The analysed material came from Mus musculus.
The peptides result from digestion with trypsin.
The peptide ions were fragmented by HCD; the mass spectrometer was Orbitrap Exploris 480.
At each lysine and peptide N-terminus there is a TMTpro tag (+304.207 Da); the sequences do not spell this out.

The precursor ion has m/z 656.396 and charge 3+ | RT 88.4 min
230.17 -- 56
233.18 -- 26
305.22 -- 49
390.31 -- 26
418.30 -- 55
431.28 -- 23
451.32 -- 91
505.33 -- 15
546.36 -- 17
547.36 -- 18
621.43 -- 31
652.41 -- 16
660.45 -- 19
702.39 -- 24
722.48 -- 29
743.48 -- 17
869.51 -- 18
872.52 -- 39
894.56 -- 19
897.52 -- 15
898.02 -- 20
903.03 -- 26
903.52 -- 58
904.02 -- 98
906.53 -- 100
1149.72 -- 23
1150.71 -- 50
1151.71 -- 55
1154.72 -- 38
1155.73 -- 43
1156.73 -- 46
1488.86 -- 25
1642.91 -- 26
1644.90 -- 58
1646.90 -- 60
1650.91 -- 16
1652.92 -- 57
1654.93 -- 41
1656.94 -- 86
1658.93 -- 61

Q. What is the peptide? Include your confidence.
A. ISVREPMQTGIK
How sure: 0.99

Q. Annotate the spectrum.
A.
* 451.32 = y1 +K
* 621.43 = y3 +GI
* 722.48 = y4 +T
* 418.30 = b1 +I
* 505.33 = b2 +S
* 702.39 = b10 2+
* 743.48 = b4-NH3
* 872.52 = b5-NH3
* 390.31 = a1
* 305.22 = tag ion

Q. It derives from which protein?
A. ATP synthase F(1) complex subunit alpha, mitochondrial (Atp5f1a, Q03265), residues 183 to 194.

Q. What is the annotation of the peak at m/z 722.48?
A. At m/z 722.48 the ion is y4, which denotes the last 4 residues (TGIK), charge 1+.

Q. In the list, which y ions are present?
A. y1, y3 and y4.